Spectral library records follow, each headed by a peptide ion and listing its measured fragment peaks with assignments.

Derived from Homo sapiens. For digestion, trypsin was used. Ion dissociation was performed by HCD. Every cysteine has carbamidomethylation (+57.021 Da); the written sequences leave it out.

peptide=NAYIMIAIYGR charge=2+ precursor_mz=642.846
113.071 27;
136.076 497 (imm(Y));
141.067 61;
158.093 267 (a2+);
175.120 51 (y1+);
186.088 240 (b2+);
232.005 25;
232.141 58 (y2+);
235.109 22 (AY internal);
245.133 34 (IM internal);
249.161 107 (YI-CO internal);
255.021 45;
256.004 75;
270.020 36;
273.031 49;
274.015 88;
277.157 53 (YI internal);
284.011 320;
290.115 75;
297.031 89;
298.014 43;
315.042 474;
316.171 31 (MIA internal);
321.157 53 (a3+);
331.139 59 (b3-H2O+);
332.125 70 (b3-NH3+);
348.193 27 (AYI internal);
349.153 714 (b3+);
378.180 53 (y3-NH3+);
394.942 23;
395.206 109 (y3+);
408.198 27 (YIM internal);
429.257 40 (IMIA internal);
445.213 24 (b4-NH3+);
453.979 58;
455.970 43;
462.237 100 (b4+);
465.963 44;
471.991 281;
479.235 22 (AYIM internal);
479.971 64;
480.192 23;
483.006 32;
483.993 31;
496.994 206;
497.982 66;
507.972 233;
508.290 162 (y4+);
508.999 39;
509.996 28;
521.000 69;
521.982 48;
529.012 41;
539.008 67;
576.254 24 (b5-NH3+);
579.328 412 (y5+);
592.320 28;
593.274 38 (b5+);
692.413 431 (y6+);
823.454 1000 (y7+);
842.512 29;
936.539 728 (y8+);
1099.604 426 (y9+);
1180.631 41
ID confidence: very strong

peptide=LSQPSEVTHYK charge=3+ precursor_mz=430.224
101.072 604 (imm(Q));
102.056 146 (imm(E));
105.066 519;
110.072 347 (imm(H));
120.081 115;
129.066 98;
129.103 247 (y1-H2O+);
130.087 184 (y1-NH3+);
136.076 679 (imm(Y));
147.113 267 (y1+);
155.118 92;
157.098 120 (PS-CO internal);
160.043 96;
162.989 160;
167.056 72;
173.129 441 (a2+);
175.119 161;
176.020 85;
178.054 210;
181.061 235;
181.097 103;
183.113 76 (b2-H2O+);
185.093 158 (PS internal);
198.088 74 (SQ-H2O internal);
199.072 133 (SE-H2O internal);
201.124 328 (b2+);
203.020 140;
208.954 268;
209.092 150;
210.951 116;
216.098 506 (SQ internal);
217.082 107 (SE internal);
219.015 87;
239.114 148 (TH internal);
258.146 74;
296.125 109 (PSE-H2O internal);
299.139 121;
301.130 88 (HY internal);
310.176 255 (y2+);
311.171 98 (b3-H2O+);
314.135 80 (PSE internal);
320.919 93;
359.029 192;
360.028 422;
361.027 66;
447.236 240 (y3+);
454.206 72;
472.253 108;
472.288 114;
480.743 244 (y8++);
535.768 82 (y9-H2O++);
548.284 471 (y4+);
569.280 77;
647.352 264 (y5+);
651.312 136 (PSEVTH internal);
716.349 107;
761.362 90;
776.396 247 (y6+);
814.375 115;
832.386 66;
845.417 79 (y7-H2O+);
863.428 653 (y7+);
873.414 62;
960.481 1000 (y8+)
ID confidence: very strong

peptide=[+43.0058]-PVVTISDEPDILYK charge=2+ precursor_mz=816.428
120.081 165;
129.102 72 (y1-H2O+);
130.086 45 (y1-NH3+);
136.076 397 (imm(Y));
141.066 425 (b1+);
147.113 90 (y1+);
157.061 40;
159.092 43;
175.119 163;
197.128 48;
201.123 112 (VT internal);
203.066 136 (SD internal);
212.139 320 (a2+);
213.086 73 (PD internal);
235.143 49;
240.134 1000 (b2+);
244.165 42;
247.074 48;
251.102 58;
263.138 63;
279.097 161;
288.203 138;
296.196 41;
310.176 152 (y2+);
311.207 65 (a3+);
326.170 143 (PDI internal);
332.107 43 (SDE internal);
339.202 308 (b3+);
366.129 57;
394.126 47;
410.137 45;
422.239 725 (b4-H2O+);
423.256 186 (y3+);
439.253 57 (PDIL internal);
440.249 158 (b4+);
463.143 60;
474.284 47;
481.155 197;
519.170 49;
531.289 129;
535.324 169 (b5-H2O+);
536.201 89;
536.340 148 (y4+);
611.852 69;
612.193 80;
644.372 142;
657.270 71;
748.424 343 (y6+);
770.356 65;
773.437 54;
799.407 88;
807.435 373;
859.458 69 (y7-H2O+);
877.464 105 (y7+);
922.460 872;
992.493 144 (y8+);
1021.529 481;
1079.522 426 (y9+);
1152.569 275;
1192.611 154 (y10+);
1267.594 251;
1293.655 250 (y11+);
1392.729 91 (y12+);
1430.651 53
ID confidence: very strong

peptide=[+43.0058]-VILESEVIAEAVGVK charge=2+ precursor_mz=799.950
120.081 269;
129.102 172 (y1-H2O+);
130.086 94 (y1-NH3+);
136.076 124;
143.081 298 (b1+);
147.113 201 (y1+);
157.097 89 (VG internal);
173.128 54;
175.119 177;
185.164 86 (VI-CO internal);
197.128 52;
199.180 110 (IL-CO internal);
201.123 121 (EV-CO internal);
213.160 94 (VI internal);
215.139 79 (LE-CO internal);
217.081 61 (ES internal);
226.118 84;
227.175 141 (IL internal);
228.135 84 (AVG internal);
228.169 68 (a2+);
229.117 121 (EV internal);
242.149 125;
243.133 187 (LE internal);
244.130 59;
256.165 1000 (b2+);
272.124 62 (AEA internal);
300.154 57 (EAV internal);
303.202 259 (y3+);
312.155 87;
326.171 48;
356.218 171 (ILE internal);
357.214 70;
369.249 509 (b3+);
371.192 53 (AEAV internal);
385.207 97 (IAEA internal);
402.270 178 (y4+);
425.238 51;
441.194 69;
473.309 226 (y5+);
484.277 69;
498.292 299 (b4+);
558.276 51;
567.313 102 (b5-H2O+);
602.350 214 (y6+);
673.388 397 (y7+);
676.396 54;
696.355 185 (b6-H2O+);
714.362 58 (b6+);
724.361 65;
786.471 367 (y8+);
813.435 105 (b7+);
827.403 125;
885.541 252 (y9+);
919.487 106;
926.504 72;
1014.584 151 (y10+);
1041.514 65;
1101.613 390 (y11+);
1181.554 94;
1212.648 54 (y12-H2O+);
1230.654 285 (y12+);
1245.558 64;
1343.747 122 (y13+);
1344.725 69
ID confidence: very strong